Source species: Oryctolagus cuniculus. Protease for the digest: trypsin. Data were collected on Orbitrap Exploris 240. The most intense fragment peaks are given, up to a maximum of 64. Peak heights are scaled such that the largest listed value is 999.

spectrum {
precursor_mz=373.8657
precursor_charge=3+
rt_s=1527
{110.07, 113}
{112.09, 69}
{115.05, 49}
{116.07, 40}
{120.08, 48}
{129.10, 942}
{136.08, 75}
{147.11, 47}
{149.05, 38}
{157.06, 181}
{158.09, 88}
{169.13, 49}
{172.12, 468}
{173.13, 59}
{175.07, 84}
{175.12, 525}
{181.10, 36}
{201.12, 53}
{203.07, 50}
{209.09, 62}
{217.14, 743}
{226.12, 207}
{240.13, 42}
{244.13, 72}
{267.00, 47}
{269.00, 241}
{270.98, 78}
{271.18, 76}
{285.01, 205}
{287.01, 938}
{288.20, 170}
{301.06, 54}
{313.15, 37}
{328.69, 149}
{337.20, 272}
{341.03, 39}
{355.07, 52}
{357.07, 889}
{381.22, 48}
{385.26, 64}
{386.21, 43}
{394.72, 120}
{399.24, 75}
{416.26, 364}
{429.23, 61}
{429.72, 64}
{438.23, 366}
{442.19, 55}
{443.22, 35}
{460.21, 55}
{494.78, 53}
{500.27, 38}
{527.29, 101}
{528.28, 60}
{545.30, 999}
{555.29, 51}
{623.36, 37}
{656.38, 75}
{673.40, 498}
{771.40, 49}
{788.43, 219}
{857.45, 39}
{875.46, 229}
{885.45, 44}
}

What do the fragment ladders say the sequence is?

For the precursor at m/z 373.8657 in charge state 3+, the neutral mass is 1118.575 Da.

y ions, from the C-terminus, starting at water plus a proton (19.018):
y1 175.12: +156.10 = R
y2 288.20: +113.08 = L/I
y3 416.26: +128.06 = Q
y4 545.30: +129.04 = E
y5 673.40: +128.10 = K
y6 788.43: +115.03 = D
y7 875.46: +87.03 = S
The last y ion falls 244.12 short of MH+, which corresponds to possibly F + P, or L/I + M (order not shown)

The steps fix {244.12}SDKEQLR, where a mass stands for residues that they leave open. Leu and Ile weigh the same, so both are written L.

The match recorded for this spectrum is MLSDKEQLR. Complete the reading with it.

ML accounts for the 244.12 gap (calc. 244.125).
Its calculated mass is 1118.575 Da, and the precursor gives 1118.575.

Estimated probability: 99%
Peak assignments:
| m/z | ion |
|---|---|
| 545.30 | y4 |
| 217.14 | a2 |
| 175.12 | y1 |
| 673.40 | y5 |
| 438.23 | y7^2+ |
| 416.26 | y3 |
| 337.20 | y5^2+ |
| 875.46 | y7 |
| 788.43 | y6 |
| 288.20 | y2 |
| 328.69 | y5-NH3^2+ |
| 394.72 | y6^2+ |
| 527.29 | y4-H2O |
| 158.09 | y1-NH3 |
| 175.07 | int(SD-CO) |
| 271.18 | y2-NH3 |
| 656.38 | y5-NH3 |
| 399.24 | y3-NH3 |
| 244.13 | int(DK) |
| 112.09 | imm. R-NH3 |
| 429.23 | y7-H2O^2+ |
| 173.13 | int(LS-CO) |
| 460.21 | int(SDKE) |
| 494.78 | y8^2+ |
| 201.12 | int(LS) |
| 203.07 | int(SD) |
| 771.40 | y6-NH3 |
| 386.21 | y6-NH3^2+ |
| 857.45 | y7-H2O |